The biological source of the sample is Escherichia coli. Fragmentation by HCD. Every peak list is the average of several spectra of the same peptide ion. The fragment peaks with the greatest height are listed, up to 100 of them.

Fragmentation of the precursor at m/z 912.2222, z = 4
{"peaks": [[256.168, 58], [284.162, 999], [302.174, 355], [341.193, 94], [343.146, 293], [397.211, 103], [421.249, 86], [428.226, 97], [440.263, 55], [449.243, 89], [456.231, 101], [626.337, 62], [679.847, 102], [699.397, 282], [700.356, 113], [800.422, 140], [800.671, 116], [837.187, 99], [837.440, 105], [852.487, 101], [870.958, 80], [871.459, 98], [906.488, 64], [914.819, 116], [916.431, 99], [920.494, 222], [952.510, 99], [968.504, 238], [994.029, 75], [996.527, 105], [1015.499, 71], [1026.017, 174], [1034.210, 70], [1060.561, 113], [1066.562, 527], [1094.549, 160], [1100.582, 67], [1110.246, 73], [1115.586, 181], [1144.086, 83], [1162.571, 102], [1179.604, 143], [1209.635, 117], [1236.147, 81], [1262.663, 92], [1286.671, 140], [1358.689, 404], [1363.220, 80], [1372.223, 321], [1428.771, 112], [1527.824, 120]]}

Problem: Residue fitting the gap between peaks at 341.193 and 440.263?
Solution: The separation is 99.070, consistent with valine (V) at residue mass 99.068.

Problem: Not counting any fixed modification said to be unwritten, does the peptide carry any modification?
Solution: Yes, report deamidation on N16.

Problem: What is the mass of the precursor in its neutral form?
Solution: Applying (m/z − 1.00728) × 4 yields 3644.860 Da.

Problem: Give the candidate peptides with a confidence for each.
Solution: STIFPNMIGLTIAVHN[+0.9840]GRQHVPVFVTDEMVGHK
Posterior probability: 98%

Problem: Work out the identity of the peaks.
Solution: {"b3-18": 284.162, "y29^3": 1066.562, "y12": 1358.689, "b3": 302.174, "int(PNM)": 343.146, "y17^2": 968.504, "y30^3": 1115.586, "y18^2": 1026.017, "y19^2": 1094.549, "y21^2": 1179.604, "y23^2": 1286.671, "y25^3": 914.819, "y6": 700.356, "y10": 1162.571, "y12^2": 679.847, "int(PNMI)": 456.231, "y26^3": 952.510, "y8": 916.431, "y3": 341.193, "b4": 449.243, "a4": 421.249, "y20^2": 1144.086, "y22^2": 1236.147, "y25-17^2": 1363.220, "y9": 1015.499, "y28^3": 1034.210, "int(PNMIGL)": 626.337, "y4": 440.263}

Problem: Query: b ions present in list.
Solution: b3 and b4.

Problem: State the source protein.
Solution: Small ribosomal subunit protein uS19 (rpsS, P0A7U3), residues 38 to 70.

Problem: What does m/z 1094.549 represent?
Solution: m/z 1094.549 represents y19^2, namely the last 19 residues (HNGRQHVPVFVTDEMVGHK), charge 2+.